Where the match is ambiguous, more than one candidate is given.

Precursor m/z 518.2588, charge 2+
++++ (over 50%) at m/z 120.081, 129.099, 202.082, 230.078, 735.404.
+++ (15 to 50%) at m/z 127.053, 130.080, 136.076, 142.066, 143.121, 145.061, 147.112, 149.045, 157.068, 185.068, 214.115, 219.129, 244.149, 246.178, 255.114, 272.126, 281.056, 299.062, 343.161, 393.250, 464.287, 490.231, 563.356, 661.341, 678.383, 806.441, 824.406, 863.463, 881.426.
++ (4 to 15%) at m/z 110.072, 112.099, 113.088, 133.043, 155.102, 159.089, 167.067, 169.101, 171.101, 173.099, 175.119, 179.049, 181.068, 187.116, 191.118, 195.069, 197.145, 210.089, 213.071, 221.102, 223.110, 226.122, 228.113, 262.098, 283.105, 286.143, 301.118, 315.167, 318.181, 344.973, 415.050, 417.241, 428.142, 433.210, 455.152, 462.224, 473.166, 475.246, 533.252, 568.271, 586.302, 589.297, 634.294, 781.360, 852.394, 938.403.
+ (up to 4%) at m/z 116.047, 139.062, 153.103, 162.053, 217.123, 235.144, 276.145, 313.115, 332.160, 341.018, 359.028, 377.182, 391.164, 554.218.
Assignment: [Carbamidomethyl]-DGAGDVAFVK
Conf.: possible
Close rivals: D[Carbamidomethyl]GAGDVAFVK (possible)
These differ only in where the modification sits.
Organism: Homo sapiens
Annotation (top candidate): 120.08 -> imm. F, 145.06 -> a1, 147.11 -> y1, 202.08 -> a2, 230.08 -> b2, 246.18 -> y2, 272.13 -> internal GDV, 283.11 -> b3-H2O, 301.12 -> b3, 318.18 -> internal VAF, 343.16 -> internal AGDV, 393.25 -> y3, 433.21 -> internal DVAF, 455.15 -> b5-H2O, 464.29 -> y4, 473.17 -> b5, 554.22 -> b6-H2O, 563.36 -> y5, 678.38 -> y6, 735.40 -> y7, 806.44 -> y8, 863.46 -> y9

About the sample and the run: Source organism: Homo sapiens. The study tests whether human amniotic fluid glycoproteins bind the macrophage galactose-type C-type lectin (MGL, CLEC10A), a possible immunoregulatory route during pregnancy. Amniotic fluid proteins were isolated by MGL pull-down and by the GalNAc-binding lectins WFL and VVL, and identified by LC-MS/MS. MGL-isolated proteins were also separated by gel into fractions. The digesting enzyme was trypsin. Instrument of acquisition: Orbitrap Exploris 480.